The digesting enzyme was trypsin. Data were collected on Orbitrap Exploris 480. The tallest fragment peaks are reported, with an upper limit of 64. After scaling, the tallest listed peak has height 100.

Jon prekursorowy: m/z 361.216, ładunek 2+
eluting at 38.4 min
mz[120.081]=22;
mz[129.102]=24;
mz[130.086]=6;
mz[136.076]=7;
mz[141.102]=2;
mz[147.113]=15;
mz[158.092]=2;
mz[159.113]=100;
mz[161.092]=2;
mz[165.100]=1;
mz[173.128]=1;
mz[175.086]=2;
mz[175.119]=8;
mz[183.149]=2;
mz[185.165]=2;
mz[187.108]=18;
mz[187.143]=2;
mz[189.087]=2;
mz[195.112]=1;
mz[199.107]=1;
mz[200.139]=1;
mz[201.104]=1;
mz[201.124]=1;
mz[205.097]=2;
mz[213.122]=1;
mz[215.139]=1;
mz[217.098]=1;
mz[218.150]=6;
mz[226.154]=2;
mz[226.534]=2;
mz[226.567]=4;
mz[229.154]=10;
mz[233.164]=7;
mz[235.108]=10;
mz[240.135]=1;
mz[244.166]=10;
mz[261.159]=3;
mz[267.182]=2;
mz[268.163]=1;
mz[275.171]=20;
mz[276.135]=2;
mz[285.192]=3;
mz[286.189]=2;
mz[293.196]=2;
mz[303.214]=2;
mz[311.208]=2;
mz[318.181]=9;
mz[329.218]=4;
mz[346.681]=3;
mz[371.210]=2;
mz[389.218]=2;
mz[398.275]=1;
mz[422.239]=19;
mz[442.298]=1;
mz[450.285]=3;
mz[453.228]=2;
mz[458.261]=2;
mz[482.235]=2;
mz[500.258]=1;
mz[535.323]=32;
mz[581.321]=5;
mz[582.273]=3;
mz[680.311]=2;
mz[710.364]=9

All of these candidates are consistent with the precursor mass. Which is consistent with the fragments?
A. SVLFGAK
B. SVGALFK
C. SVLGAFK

SVLFGAK, candidate A. The b and y ion matches total 7 for A, 4 for B and 5 for C.

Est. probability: 99%
Ions assigned:
147.113: y1
218.150: y2
275.171: y3
422.239: y4
535.323: y5
268.163: y5++
187.108: b2
129.102: y1-H2O
130.086: y1-NH3
200.139: y2-H2O
201.124: y2-NH3
159.113: a2
205.097: internal-FG
233.164: internal-LF-CO
261.159: internal-LF
276.135: internal-FGA
318.181: internal-LFG
389.218: internal-LFGA
120.081: imm. F